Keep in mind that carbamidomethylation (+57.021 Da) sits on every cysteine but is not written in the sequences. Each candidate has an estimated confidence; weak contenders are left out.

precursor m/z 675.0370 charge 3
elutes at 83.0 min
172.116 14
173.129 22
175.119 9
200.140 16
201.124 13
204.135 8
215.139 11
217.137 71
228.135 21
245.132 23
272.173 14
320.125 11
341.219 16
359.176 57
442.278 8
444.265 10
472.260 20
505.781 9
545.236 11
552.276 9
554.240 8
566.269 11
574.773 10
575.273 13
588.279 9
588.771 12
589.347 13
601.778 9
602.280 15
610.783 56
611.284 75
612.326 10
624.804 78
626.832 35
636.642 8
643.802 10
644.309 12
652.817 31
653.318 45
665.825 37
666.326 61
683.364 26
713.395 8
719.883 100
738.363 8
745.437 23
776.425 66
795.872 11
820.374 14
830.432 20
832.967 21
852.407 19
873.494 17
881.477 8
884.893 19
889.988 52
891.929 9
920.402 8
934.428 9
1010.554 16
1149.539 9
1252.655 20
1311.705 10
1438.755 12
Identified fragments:
  175.12 y1 +R
  272.17 y2 +P
  442.28 y4 +GL
  589.35 y5 +F
  745.44 y7 +GV
  873.49 y8 +Q
  1010.55 y9 +H
  505.78 y9^2
  1252.66 y12 +GGQ
  626.83 y12^2
  1438.76 y14 +SV
  719.88 y14^2
  776.43 y15^2 +I
  832.97 y16^2 +L
  889.99 y17^2 +N
  245.13 b2 +MI
  359.18 b3 +N
  472.26 b4 +L
  881.48 y17-NH3^2
  217.14 a2
  444.27 a4
  173.13 internal IS-CO
  200.14 internal IN-CO
  201.12 internal IS
  228.14 internal IN
  341.22 internal INL
Potential peptides: {"MINLISVGGQHQGVFGLPR": "99%"}
Mods: none
Calculated monoisotopic mass: 2022.0833 Da
Explained intensity: 48%
Protein match: Palmitoyl-protein thioesterase 1 (Ppt1, G3HN89)
Species: Cricetulus griseus
Order not fixed by the main ion series: M1-I2, S6-V7, G8-Q10, G13-V14, G16-L17

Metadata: Material from Cricetulus griseus was analysed. Peptides were produced with trypsin as the protease. Fragment spectra were generated by HCD and measured on Orbitrap Eclipse.